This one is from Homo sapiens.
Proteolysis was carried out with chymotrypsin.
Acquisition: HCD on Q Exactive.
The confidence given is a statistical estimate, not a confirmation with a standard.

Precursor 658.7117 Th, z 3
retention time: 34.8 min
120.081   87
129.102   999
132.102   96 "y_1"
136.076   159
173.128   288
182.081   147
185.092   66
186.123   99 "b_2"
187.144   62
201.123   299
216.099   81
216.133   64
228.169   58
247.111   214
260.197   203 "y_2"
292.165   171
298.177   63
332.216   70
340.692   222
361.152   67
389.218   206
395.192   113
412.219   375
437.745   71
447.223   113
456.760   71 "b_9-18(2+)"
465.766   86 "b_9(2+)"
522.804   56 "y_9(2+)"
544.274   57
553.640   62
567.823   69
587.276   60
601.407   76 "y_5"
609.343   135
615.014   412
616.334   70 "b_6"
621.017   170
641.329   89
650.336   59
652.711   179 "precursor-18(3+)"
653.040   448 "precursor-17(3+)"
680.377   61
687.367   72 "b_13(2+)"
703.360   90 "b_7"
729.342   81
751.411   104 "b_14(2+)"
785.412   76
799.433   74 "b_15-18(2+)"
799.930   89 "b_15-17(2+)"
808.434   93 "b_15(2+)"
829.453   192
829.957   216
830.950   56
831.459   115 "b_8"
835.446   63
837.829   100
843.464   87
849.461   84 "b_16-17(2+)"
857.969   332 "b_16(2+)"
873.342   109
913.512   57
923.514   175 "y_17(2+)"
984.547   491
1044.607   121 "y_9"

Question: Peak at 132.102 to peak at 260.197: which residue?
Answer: Between the peaks lies a gap of 128.095, matching lysine (K), for which the residue mass is 128.095.

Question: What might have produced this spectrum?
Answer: {"KGTESISKVSEQVKNVKL": "99%"}

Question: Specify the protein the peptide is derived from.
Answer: Peptidyl-prolyl cis-trans isomerase FKBP3 (FKBP3, Q00688), residues 73 to 90.

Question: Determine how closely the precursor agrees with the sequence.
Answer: theoretical_mz=658.7125; error=-1.2 ppm.